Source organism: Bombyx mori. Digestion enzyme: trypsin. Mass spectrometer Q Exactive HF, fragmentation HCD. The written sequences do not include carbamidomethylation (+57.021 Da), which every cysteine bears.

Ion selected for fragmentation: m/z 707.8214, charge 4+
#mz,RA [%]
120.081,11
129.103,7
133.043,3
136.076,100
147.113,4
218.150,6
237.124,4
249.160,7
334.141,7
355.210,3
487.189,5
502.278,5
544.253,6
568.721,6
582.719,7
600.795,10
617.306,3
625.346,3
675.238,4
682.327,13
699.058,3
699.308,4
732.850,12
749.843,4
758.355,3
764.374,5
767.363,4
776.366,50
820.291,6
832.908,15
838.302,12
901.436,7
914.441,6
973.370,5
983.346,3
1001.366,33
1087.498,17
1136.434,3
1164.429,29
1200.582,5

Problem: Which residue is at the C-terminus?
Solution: Residue: lysine (K).

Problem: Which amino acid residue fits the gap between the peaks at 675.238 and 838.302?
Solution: The step is 163.064; tyrosine (Y) has residue mass 163.063 and matches it.

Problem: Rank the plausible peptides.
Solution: DGYDHSYYYISTYIGEHFDFHAK [confident]

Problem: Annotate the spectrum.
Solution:
120.081	imm(F)
129.103	y1-H2O
136.076	imm(Y)
147.113	y1
218.150	y2
355.210	y3
502.278	y4
544.253	y9^2
582.719	b9^2
600.795	y10^2
617.306	y5
675.238	b6
682.327	y11^2
732.850	y12^2
764.374	y6
767.363	y13-H2O^2
776.366	y13^2
820.291	b7-H2O
832.908	y14^2
838.302	b7
901.436	y7
914.441	y15^2
973.370	a8
1001.366	b8
1087.498	y9
1136.434	a9
1164.429	b9
1200.582	y10

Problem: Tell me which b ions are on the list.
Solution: b6, b7, b8 and b9.

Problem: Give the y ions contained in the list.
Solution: y1, y2, y3, y4, y5, y6, y7, y9, y10, y11, y12, y13, y14 and y15.

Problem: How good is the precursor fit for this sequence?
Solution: That is an error of +13.2 ppm, since the calculated m/z is 707.8120.

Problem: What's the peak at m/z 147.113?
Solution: Peak m/z 147.113 -> y1: the last residue (K), charge 1+.